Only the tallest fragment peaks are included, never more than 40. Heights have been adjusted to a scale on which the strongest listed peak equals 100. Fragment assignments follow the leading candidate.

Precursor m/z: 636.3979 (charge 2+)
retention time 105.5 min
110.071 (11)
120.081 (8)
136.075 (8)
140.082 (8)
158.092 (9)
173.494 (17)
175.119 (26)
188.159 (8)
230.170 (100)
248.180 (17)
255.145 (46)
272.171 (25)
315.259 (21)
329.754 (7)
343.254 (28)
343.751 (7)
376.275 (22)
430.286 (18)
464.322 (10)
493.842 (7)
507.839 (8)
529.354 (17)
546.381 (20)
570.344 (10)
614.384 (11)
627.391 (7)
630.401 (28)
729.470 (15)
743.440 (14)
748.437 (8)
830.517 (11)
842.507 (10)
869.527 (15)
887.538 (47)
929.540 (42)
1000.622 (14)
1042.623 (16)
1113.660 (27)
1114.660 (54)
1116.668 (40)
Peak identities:
ion	m/z
intact tag	230.170
b_7+	887.538
y_2-NH3+	255.145
y_9+	929.540
b_1+	343.254
b_4+	630.401
y_1+	175.119
y_2+	272.171
a_1+	315.259
b_2+	430.286
b_3+	529.354
b_7-H2O+	869.527
b_5+	729.470
y_7+	743.440
b_8+	1000.622
b_6+	830.517
y_8+	842.507
y_1-NH3+	158.092
precursor-H2O++	627.391
Possible sequences: {"(tmt)-LSVTVTGIPR": 0.99}
PTMs: a TMT 6/10/11-plex tag on the N-terminus
Calculated monoisotopic mass: 1270.7812 Da
Precursor mass error: +0.1 ppm
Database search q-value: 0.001
Measured neutral mass: 1270.781 Da
Residues the ladder does not order: none

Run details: organism=Sus scrofa domesticus. Recorded for this sample: strain: Large White; material: myocardial tissue. Enzymatic digestion was performed using trypsin. Instrument = Orbitrap Fusion; fragmentation = HCD.